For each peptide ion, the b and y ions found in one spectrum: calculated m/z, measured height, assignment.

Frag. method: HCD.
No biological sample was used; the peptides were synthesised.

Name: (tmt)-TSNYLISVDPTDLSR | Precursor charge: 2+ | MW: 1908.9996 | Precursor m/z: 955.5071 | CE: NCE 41
No.        m/z        intensità  assegnazione
-------------------------------------------
1          175.119    29         y1
2          262.151    6          y2
3          331.218    16         b1
4          375.235    50         y3
5          418.250    10         b2
6          490.262    4          y4
7          532.293    32         b3
8          591.310    2          y5
9          688.362    100        y6
10         695.356    40         b4
11         803.389    1          y7
12         808.440    30         b5
13         921.524    9          b6
14         989.490    3          y9
15         1008.556   5          b7
16         1102.574   2          y10
17         1215.658   1          y11
18         1222.652   4          b9

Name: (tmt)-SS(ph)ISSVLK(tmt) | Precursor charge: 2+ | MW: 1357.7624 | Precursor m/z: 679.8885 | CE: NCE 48
No.        m/z        intensità  assegnazione
-------------------------------------------
1          317.202    68         b1
2          376.276    100        y1
3          484.201    3          b2
4          588.428    13         y3
5          675.460    11         y4
6          762.492    19         y5
7          875.576    2          y6

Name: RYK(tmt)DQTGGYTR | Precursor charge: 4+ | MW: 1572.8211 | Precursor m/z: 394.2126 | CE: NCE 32
No.        m/z        intensità  assegnazione
-------------------------------------------
1          175.119    21         y1
2          220.119    3          y3++
3          276.167    28         y2
4          339.218    19         b3++
5          379.207    1          b8+++
6          396.732    100        b4++
7          439.230    17         y3
8          460.761    23         b5++
9          496.251    32         y4
10         511.285    1          b6++
11         539.796    3          b7++
12         553.273    52         y5
13         568.307    4          b8++
14         654.321    6          y6

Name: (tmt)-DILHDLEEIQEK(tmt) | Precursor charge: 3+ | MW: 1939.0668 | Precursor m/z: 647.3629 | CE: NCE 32
No.        m/z        intensità  assegnazione
-------------------------------------------
1          317.192    2          y3++
2          345.197    3          b1
3          354.716    12         b4++
4          373.734    2          y4++
5          376.276    21         y1
6          412.229    84         b5++
7          458.281    4          b2
8          468.771    28         b6++
9          505.318    33         y2
10         533.293    54         b7++
11         571.365    20         b3
12         597.814    100        b8++
13         633.377    57         y3
14         654.356    14         b9++
15         685.362    1          y9++
16         708.424    7          b4
17         718.385    7          b10++
18         746.461    24         y4
19         782.906    3          b11++
20         823.451    8          b5
21         875.504    18         y5
22         936.535    3          b6
23         1004.546   13         y6
24         1065.578   3          b7
25         1117.630   4          y7
26         1194.620   5          b8
27         1232.657   3          y8
28         1307.704   2          b9

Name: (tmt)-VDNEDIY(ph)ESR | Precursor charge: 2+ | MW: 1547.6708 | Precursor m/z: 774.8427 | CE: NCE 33
No.        m/z        intensità  assegnazione
-------------------------------------------
1          175.119    40         y1
2          262.151    89         y2
3          329.239    38         b1
4          391.194    7          y3
5          444.266    79         b2
6          558.308    12         b3
7          634.223    10         y4
8          687.351    20         b4
9          747.307    76         y5
10         802.378    100        b5
11         862.334    13         y6
12         915.462    25         b6
13         991.377    4          y7
14         1105.420   29         y8
15         1158.492   10         b7
16         1220.447   15         y9
17         1287.534   20         b8
18         1374.566   8          b9

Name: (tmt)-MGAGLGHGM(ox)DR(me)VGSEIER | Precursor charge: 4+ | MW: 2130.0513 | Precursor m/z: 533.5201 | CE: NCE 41
No.        m/z        intensità  assegnazione
-------------------------------------------
1          175.119    39         y1
2          304.162    3          y2
3          361.211    10         b1
4          417.246    11         y3
5          418.232    20         b2
6          427.231    7          b7++
7          455.742    6          b8++
8          472.561    4          y12+++
9          480.267    21         y8++
10         489.269    31         b3
11         529.264    5          y14+++
12         537.781    13         y9++
13         546.291    100        b4
14         633.320    3          y5
15         639.809    7          y11++
16         659.375    22         b5
17         690.342    18         y6
18         708.338    1          y12++
19         716.396    37         b6
20         736.849    1          y13++
21         789.410    10         y7

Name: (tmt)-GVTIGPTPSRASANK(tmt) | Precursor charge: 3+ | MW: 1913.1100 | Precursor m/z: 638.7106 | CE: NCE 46
No.        m/z        intensità  assegnazione
-------------------------------------------
1          287.192    58         b1
2          376.276    29         y1
3          386.260    54         b2
4          438.267    1          y6++
5          487.308    100        b3
6          490.319    19         y2
7          530.309    4          y8++
8          561.356    14         y3
9          580.833    1          y9++
10         598.353    3          b10++
11         600.392    35         b4
12         648.388    23         y4
13         657.413    66         b5
14         657.870    5          y11++
15         714.412    3          y12++
16         719.425    20         y5
17         754.466    2          b6
18         764.936    2          y13++
19         855.514    13         b7
20         1059.611   3          y8
21         1257.711   3          y10
22         1314.733   6          y11
23         1427.817   2          y12

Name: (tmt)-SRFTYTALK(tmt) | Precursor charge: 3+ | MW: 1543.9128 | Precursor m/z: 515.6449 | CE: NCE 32
No.        m/z        intensità  assegnazione
-------------------------------------------
1          237.155    23         b2++
2          245.184    5          y2++
3          310.690    6          b3++
4          361.213    17         b4++
5          376.276    100        y1
6          442.745    19         b5++
7          473.303    3          b2
8          489.360    99         y2
9          493.269    35         b6++
10         528.787    44         b7++
11         560.397    79         y3
12         585.329    29         b8++
13         614.866    4          y8++
14         661.445    57         y4
15         824.508    10         y5
16         884.483    5          b5
17         925.556    3          y6
18         985.530    3          b6
19         1056.568   7          b7
20         1072.624   3          y7
21         1169.652   4          b8

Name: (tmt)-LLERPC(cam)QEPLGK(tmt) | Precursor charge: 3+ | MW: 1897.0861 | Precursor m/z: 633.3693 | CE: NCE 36
No.        m/z        intensità  assegnazione
-------------------------------------------
1          322.221    12         y4++
2          343.254    20         b1
3          371.245    13         b4++
4          376.276    15         y1
5          419.771    2          b5++
6          433.297    38         y2
7          456.338    13         b2
8          499.786    3          b6++
9          546.381    14         y3
10         563.816    7          b7++
11         585.381    16         b3
12         628.337    49         b8++
13         643.434    100        y4
14         657.364    12         y9++
15         676.863    8          b9++
16         721.885    7          y10++
17         733.405    9          b10++
18         741.482    5          b4
19         761.916    8          b11++
20         772.477    12         y5
21         778.427    29         y11++
22         900.535    4          y6
23         998.565    2          b6
24         1060.566   2          y7
25         1126.624   2          b7
26         1157.619   14         y8
27         1255.667   10         b8
28         1465.803   2          b10
29         1522.825   2          b11

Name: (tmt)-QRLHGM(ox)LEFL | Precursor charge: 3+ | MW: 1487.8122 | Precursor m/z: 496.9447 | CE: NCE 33
No.        m/z        intensità  assegnazione
-------------------------------------------
1          120.081    57         immonium F
2          132.102    22         y1
3          279.170    20         y2
4          382.740    3          b4++
5          411.251    5          b5++
6          484.768    33         b6++
7          541.311    28         b7++
8          605.832    100        b8++
9          679.366    18         b9++

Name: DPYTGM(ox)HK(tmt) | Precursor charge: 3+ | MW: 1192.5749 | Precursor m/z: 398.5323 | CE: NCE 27
No.        m/z        intensità  assegnazione
-------------------------------------------
1          213.087    22         b2
2          257.171    21         y2++
3          359.199    35         y4++
4          376.276    30         y1
5          409.723    91         y5++
6          491.255    100        y6++
7          513.335    14         y2
8          539.781    14         y7++